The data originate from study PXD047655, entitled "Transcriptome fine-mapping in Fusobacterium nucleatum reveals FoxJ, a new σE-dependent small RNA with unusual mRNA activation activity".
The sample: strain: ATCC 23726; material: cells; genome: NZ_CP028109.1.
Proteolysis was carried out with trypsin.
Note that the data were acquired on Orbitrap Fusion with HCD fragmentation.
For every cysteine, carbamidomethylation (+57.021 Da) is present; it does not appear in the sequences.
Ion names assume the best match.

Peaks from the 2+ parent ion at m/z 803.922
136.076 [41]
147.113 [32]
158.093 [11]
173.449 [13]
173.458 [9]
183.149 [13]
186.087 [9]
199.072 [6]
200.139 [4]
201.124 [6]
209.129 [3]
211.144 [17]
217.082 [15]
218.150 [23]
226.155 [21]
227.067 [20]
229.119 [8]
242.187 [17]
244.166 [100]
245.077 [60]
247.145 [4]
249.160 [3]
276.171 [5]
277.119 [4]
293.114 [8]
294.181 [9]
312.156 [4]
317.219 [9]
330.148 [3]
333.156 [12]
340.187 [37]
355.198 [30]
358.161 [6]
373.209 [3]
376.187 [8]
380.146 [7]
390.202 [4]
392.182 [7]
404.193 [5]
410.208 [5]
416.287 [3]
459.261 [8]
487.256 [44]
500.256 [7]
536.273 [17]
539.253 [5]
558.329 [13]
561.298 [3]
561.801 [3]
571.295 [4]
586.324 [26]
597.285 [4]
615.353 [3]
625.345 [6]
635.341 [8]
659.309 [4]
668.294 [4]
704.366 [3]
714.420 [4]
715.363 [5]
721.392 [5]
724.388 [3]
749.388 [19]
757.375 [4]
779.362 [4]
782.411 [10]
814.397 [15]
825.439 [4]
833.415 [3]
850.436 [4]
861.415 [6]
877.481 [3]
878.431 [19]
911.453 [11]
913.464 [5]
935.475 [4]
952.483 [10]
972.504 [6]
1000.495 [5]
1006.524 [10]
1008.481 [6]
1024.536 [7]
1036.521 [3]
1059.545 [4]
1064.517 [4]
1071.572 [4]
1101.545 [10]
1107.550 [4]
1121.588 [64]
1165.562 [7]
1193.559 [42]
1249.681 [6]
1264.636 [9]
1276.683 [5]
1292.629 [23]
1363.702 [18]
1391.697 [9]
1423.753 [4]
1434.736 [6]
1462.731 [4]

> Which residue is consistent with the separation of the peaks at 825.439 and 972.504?
That is a gap of 147.065, so it matches phenylalanine (F) (residue mass 147.068).

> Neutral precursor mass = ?
Neutral mass: 1605.829 Da; formula: (m/z − 1.00728) × 2.

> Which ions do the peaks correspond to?
147.113 is y1 | 244.166 is y2 | 373.209 is y3 | 536.273 is y4 | 635.341 is y5 | 782.411 is y6 | 911.453 is y7 | 1024.536 is y8 | 1121.588 is y9 | 561.298 is y9^2 | 1249.681 is y10 | 625.345 is y10^2 | 245.077 is b2 | 358.161 is b3 | 825.439 is b7 | 972.504 is b8 | 1071.572 is b9 | 226.155 is y2-H2O | 355.198 is y3-H2O | 1006.524 is y8-H2O | 227.067 is b2-H2O | 340.187 is b6-NH3^2 | 217.082 is a2 | 183.149 is int. PL-CO | 201.124 is int. DI-CO | 211.144 is int. PL | 229.119 is int. DI | 242.187 is int. IK | 247.145 is int. FV | 277.119 is int. EF | 293.114 is int. YE | 376.187 is int. EFV | 390.202 is int. LEF | 392.182 is int. VYE | 410.208 is int. FVY | 487.256 is int. PLEF | 539.253 is int. EFVY | 586.324 is int. PLEFV | 749.388 is int. PLEFVY | 136.076 is immonium Y | 561.801 is y9^2 M+1

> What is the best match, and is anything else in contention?
1. EDIKPLEFVYEPK: high